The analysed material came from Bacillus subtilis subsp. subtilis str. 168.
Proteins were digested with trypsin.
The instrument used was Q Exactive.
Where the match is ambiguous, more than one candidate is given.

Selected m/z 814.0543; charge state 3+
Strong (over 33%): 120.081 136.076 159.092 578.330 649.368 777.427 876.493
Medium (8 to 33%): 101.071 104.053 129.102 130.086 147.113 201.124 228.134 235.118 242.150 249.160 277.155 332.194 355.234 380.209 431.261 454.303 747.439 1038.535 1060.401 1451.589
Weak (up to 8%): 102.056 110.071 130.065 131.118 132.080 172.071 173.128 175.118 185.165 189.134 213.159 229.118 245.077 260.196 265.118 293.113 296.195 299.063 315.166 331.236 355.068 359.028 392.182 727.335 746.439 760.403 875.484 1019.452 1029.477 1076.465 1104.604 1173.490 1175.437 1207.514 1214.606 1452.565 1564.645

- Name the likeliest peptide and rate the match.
  IYDPHTYEGMEDLVQAFVE[+14.0157]R[+14.0157]
Est. probability: 90%

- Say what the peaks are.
  101.071 -> imm(Q) | 102.056 -> imm(E) | 104.053 -> imm(M) | 110.071 -> imm(H) | 120.081 -> imm(F) | 136.076 -> imm(Y) | 185.165 -> internal LV-28 | 189.134 -> y1 | 201.124 -> internal DL-28 | 213.159 -> internal LV | 228.134 -> internal VQ | 229.118 -> internal DL | 235.118 -> internal PH | 245.077 -> internal ED | 249.160 -> a2 | 265.118 -> internal TY | 277.155 -> b2 | 293.113 -> internal YE | 315.166 -> y2-17 | 332.194 -> y2 | 380.209 -> y6-18^2 | 392.182 -> b3 | 431.261 -> y3 | 578.330 -> y4 | 649.368 -> y5 | 727.335 -> b6 | 760.403 -> y6-17 | 777.427 -> y6 | 876.493 -> y7 | 1019.452 -> b8 | 1076.465 -> b9 | 1104.604 -> y9 | 1207.514 -> b10 | 1451.589 -> b12 | 1564.645 -> b13

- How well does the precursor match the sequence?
  Using the theoretical m/z of 814.0545, one obtains an error of -0.2 ppm.

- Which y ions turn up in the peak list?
  y1, y2, y3, y4, y5, y6, y7 and y9.